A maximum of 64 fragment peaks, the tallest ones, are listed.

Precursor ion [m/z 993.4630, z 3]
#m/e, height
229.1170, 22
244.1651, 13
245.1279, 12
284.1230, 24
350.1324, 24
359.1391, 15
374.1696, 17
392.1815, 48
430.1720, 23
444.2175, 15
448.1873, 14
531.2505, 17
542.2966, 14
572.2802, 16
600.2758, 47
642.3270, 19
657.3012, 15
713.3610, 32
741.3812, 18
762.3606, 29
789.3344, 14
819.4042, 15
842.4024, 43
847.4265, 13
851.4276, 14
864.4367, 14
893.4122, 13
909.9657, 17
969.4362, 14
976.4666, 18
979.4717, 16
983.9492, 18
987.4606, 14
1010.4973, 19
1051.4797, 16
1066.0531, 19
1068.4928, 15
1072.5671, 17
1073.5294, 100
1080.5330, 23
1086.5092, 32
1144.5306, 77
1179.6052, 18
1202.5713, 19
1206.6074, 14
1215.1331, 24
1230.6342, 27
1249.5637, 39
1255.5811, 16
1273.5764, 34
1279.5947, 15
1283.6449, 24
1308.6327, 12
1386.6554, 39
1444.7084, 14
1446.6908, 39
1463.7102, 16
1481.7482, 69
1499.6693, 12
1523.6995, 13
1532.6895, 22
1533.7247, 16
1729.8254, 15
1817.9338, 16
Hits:
  YHVQC[Carbamidomethyl]TPTVYPADPFEPELDAEMLR: highly likely, 90%
Intensity explained: 29% | Bond coverage: 8 of 24 | Organism: Nasonia vitripennis | Precursor neutral mass: 2977.367 Da | Cleavage: one end was not made by the enzyme
What each peak is: {"int PAD": 284.1230, "int C[Carbamidomethyl]TP": 359.1391, "int PFE": 374.1696, "y4-NH3": 531.2505, "b6": 789.3344, "y7": 847.4265, "b8-H2O": 969.4362, "y8": 976.4666, "prec-H2O+++": 987.4606, "b9-H2O": 1068.4928, "y9": 1073.5294, "b9": 1086.5092, "y10": 1202.5713, "b10": 1249.5637, "y12": 1446.6908, "b13": 1532.6895, "y15": 1729.8254}

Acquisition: The sample derives from Nasonia vitripennis. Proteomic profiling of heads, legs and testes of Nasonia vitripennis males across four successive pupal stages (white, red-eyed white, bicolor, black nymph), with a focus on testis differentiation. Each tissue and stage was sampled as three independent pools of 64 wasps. Protein digestion was performed with trypsin. Run on Q Exactive HF.